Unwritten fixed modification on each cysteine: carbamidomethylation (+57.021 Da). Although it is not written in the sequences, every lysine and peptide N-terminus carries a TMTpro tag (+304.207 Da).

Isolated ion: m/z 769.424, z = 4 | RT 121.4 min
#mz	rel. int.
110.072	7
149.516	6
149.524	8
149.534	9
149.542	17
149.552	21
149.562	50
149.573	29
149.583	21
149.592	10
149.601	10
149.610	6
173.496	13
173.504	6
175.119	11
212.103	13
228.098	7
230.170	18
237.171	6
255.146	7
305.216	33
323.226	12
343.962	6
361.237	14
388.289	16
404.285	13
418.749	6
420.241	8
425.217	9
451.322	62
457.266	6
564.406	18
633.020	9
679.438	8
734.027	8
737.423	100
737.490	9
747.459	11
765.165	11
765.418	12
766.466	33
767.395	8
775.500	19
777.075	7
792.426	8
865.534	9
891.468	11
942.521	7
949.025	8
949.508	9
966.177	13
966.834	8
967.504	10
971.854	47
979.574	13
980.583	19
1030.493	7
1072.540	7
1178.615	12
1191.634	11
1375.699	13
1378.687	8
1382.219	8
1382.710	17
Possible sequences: {"VTLETNTDCLKPEEDRNK": "90%"}
Modifications: only the fixed ones
Backbone bonds with an ion: 7 of 17
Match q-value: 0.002
Organism: Mus musculus
Observed mass: 3073.667 Da
Order not fixed by the main ion series: T2-E4, T5-D8, C9-K11, P12-E14, R16-N17
What each peak is: 451.32 y1; 361.24 y3++; 418.75 y4++; 1191.63 y7; 949.03 y10++; 633.02 y10+++; 404.29 b1; 747.46 b4; 1178.62 b8; 942.52 b11++; 765.17 prec-NH3++++; 305.22 tag ion; 765.42 prec-NH3++++ isotope

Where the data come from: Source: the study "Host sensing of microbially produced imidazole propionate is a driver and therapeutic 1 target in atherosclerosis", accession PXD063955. Material from Mus musculus was analysed. Digestion was done with trypsin. MS/MS on Orbitrap Fusion, fragmentation by HCD.